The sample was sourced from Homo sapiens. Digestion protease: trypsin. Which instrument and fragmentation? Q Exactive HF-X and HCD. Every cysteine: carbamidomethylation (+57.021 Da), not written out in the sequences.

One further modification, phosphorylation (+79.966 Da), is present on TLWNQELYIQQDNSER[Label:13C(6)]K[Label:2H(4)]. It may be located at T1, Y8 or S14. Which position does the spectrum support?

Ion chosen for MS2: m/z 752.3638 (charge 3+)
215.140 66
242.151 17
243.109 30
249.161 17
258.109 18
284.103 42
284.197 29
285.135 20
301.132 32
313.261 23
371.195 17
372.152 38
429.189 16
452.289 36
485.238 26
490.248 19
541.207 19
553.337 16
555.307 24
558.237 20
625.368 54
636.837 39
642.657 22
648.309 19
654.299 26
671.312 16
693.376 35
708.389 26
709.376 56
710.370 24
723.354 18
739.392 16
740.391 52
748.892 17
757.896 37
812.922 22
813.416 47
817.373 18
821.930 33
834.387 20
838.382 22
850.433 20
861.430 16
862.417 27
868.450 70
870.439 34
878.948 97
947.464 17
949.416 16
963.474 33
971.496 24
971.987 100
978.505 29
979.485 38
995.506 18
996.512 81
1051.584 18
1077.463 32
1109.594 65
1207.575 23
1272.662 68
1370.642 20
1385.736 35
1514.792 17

Judged by y5 at 723.354, y6 at 838.382 and y9 at 1207.575, the fit is to S14 and not to Y8. S14 fits b2 at 215.140, y6 at 838.382 and y9 at 1207.575; the alternative, T1, fails to. The site is S14: TLWNQELYIQQDNS[Phospho]ER[Label:13C(6)]K[Label:2H(4)].

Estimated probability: 0.99
Peak labels:
mz,ion
971.987,y15-H3PO4^2
878.948,y14-H3PO4^2
996.512,y8-H3PO4
868.450,y7-H3PO4
1272.662,y10-H3PO4
215.140,b2
1109.594,y9-H3PO4
625.368,y5-H3PO4
740.391,y6-H3PO4
636.837,y10-H3PO4^2
372.152,NQE internal
757.896,y12-H3PO4^2
1385.736,y11-H3PO4
693.376,y11-H3PO4^2
821.930,y13-H3PO4^2
301.132,WN internal
1077.463,y8-NH3
243.109,NQ internal
862.417,y13-NH3^2
485.238,NQEL internal
555.307,y9-H3PO4^2
313.261,y2
1207.575,y9
838.382,y6
558.237,WNQE internal
1370.642,y10
723.354,y5
258.109,QE internal
371.195,QEL internal
242.151,IQ internal
1514.792,y12-H3PO4
949.416,y7-NH3
429.189,WNQ internal